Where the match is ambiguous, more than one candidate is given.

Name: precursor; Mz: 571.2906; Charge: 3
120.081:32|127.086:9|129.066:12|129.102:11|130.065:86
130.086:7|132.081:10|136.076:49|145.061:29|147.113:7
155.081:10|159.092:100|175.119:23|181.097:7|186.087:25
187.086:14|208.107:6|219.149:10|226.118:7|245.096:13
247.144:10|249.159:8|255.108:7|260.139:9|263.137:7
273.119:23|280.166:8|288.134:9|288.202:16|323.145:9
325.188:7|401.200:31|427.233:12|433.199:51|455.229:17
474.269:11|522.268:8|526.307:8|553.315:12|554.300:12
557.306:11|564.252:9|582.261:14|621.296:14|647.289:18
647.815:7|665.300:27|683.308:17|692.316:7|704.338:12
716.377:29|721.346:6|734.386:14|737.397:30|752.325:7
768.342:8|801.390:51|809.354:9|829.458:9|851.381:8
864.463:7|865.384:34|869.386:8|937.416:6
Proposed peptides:
- QPVFVYIPM[Oxidation]M[Oxidation]GELR, 99%
Modifications: oxidation on M9 and oxidation on M10 | Formula: C78H122N18O21S2 | Calculated mass: 1710.8473 Da | Backbone bonds with an ion: 9 of 13 | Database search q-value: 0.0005 | Measured neutral mass: 1710.850 Da | Order taken from the database: Q1-P2, F4-Y6, G11-E12
Fragment matches: y(7)-CH4SO at 801.390 | y(7)^2 at 433.199 | Imm-Y at 136.076 | y(7) at 865.384 | Imm-F at 120.081 | y(7)-CH4SO^2 at 401.200 | b(6)-H2O at 716.377 | y(1) at 175.119 | b(4)-NH3 at 455.229 | y(2) at 288.202 | y(5) at 621.296 | b(6) at 734.386 | b(5)-H2O at 553.315 | b(5)-NH3 at 554.300 | y(6)-CH4SO at 704.338 | y(4) at 474.269 | y(5)-CH4SO at 557.306 | b(7)-H2O at 829.458 | y(6) at 768.342 | b(2) at 226.118 | b(3) at 325.188 | b(2)-H2O at 208.107

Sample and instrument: Sample from Arabidopsis thaliana. Conditions of this sample: material: seedlings; time: 8 days growth, 6 h biotin labelling; medium: liquid medium; extract: streptavidin-purified biotinylated proteins, on-bead trypsin digest. Proteins were digested with trypsin. Source instrument: Q Exactive Plus.